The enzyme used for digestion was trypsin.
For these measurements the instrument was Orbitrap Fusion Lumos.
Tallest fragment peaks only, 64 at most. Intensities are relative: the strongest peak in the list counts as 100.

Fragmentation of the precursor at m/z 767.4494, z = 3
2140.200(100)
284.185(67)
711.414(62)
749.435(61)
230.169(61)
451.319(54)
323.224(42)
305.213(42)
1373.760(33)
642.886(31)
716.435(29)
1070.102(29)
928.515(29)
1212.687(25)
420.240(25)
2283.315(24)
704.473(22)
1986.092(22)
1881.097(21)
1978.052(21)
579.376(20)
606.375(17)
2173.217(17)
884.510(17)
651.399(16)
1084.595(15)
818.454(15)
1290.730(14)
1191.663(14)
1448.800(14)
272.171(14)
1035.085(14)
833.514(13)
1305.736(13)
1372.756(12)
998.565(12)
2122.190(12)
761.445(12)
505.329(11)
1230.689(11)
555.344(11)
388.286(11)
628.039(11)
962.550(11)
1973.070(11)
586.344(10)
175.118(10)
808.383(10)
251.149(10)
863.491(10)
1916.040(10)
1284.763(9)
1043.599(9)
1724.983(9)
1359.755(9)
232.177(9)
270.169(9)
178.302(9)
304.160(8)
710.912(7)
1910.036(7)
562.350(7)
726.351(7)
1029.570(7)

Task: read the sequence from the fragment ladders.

Precursor m/z 767.4494, charge 3+, neutral mass 2299.326 Da.

y series, read from the C-terminus, beginning at water plus a proton (19.018):
y1 175.118: +156.100 = R
y2 272.171: +97.053 = P
y3 704.473: +432.302 = K(+304.21)
y4 833.514: +129.041 = E
y5 962.550: +129.036 = E
y7 1191.663: +229.113 = a gap that could be Q + T
y8 1290.730: +99.067 = V
y10 1448.800: +158.070 = a gap that could be A + S, or G + T
y11 1881.097: +432.297 = K(+304.21)
From the last y ion up to MH+: 419.24 = D with the terminal +304.21

Putting the steps together: [TMTpro]-DK[TMTpro]{158.070}V{229.113}EEK[TMTpro]PR. This is not a full sequence.

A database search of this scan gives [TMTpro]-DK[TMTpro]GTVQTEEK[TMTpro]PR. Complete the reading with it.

GT weighs 158.069, for the gap of 158.070.
QT weighs 229.106, for the gap of 229.113.
Its calculated mass is 2299.332 Da, and the precursor gives 2299.326.

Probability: 99%
Marked peaks:
y(1)+: 175.118
y(2)+: 272.171
cleaved tag: 305.213
b(1)+: 420.240
b(5)++: 555.344
y(3)+: 704.473
prec-H2O+++: 761.445
y(4)+: 833.514
y(5)+: 962.550
y(7)+: 1191.663
y(8)+: 1290.730
y(9)-H2O+: 1373.760
y(10)+: 1448.800
y(11)+: 1881.097